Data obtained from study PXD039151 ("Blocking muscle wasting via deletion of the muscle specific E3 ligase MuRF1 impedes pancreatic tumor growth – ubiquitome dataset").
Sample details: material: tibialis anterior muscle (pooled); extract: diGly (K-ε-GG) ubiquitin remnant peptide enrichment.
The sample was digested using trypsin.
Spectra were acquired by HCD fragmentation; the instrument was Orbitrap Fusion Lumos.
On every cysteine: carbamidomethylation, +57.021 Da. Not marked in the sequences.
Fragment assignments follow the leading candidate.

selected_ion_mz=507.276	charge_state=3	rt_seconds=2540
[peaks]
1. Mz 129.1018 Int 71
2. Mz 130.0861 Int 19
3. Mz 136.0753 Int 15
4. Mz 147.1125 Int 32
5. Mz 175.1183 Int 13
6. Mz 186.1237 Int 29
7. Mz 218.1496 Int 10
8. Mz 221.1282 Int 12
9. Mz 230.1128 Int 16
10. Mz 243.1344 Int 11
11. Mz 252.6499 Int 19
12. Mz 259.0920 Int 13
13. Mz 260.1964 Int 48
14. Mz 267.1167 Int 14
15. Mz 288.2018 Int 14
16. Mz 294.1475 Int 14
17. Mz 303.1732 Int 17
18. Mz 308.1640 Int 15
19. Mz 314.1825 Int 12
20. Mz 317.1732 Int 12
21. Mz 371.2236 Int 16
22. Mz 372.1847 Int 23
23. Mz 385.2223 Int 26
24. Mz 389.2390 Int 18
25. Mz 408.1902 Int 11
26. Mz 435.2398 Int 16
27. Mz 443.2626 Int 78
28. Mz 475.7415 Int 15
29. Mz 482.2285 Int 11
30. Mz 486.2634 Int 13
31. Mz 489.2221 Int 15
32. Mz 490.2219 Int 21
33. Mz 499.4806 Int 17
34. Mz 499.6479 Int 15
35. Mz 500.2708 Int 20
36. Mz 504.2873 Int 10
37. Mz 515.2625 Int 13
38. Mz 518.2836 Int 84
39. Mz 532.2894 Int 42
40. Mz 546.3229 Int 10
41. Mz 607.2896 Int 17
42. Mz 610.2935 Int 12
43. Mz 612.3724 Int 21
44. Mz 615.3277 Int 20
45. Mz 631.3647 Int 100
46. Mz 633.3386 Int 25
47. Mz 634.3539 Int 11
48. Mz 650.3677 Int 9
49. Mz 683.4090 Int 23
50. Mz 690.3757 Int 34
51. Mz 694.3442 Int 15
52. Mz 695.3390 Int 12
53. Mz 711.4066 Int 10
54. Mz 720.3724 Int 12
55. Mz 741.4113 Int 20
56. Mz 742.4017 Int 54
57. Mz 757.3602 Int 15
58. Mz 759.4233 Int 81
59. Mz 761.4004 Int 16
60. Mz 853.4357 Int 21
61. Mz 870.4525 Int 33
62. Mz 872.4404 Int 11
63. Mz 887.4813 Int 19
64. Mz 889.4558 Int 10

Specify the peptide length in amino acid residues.
Number of residues: 13.

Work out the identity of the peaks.
129.10: y1-H2O | 130.09: y1-NH3 | 147.11: y1 | 186.12: b2 | 230.11: int. TQ | 243.13: int. IE | 259.09: int. EE | 260.20: y2 | 308.16: b6-H2O++ | 314.18: b3 | 317.17: b6++ | 371.22: y3-H2O | 385.22: b4 | 389.24: y3 | 435.24: y7-H2O++ | 486.26: y8-NH3++ | 500.27: y4-H2O | 515.26: b5-NH3 | 518.28: y4 | 532.29: b5 | 615.33: b6-H2O | 631.36: y5 | 633.34: b6 | 741.41: y6-H2O | 742.40: y6-NH3 | 759.42: y6 | 761.40: b7 | 870.45: y7-NH3 | 872.44: b8-NH3 | 887.48: y7 | 889.46: b8

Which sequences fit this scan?
  GKQAFTQQIEELK, 99%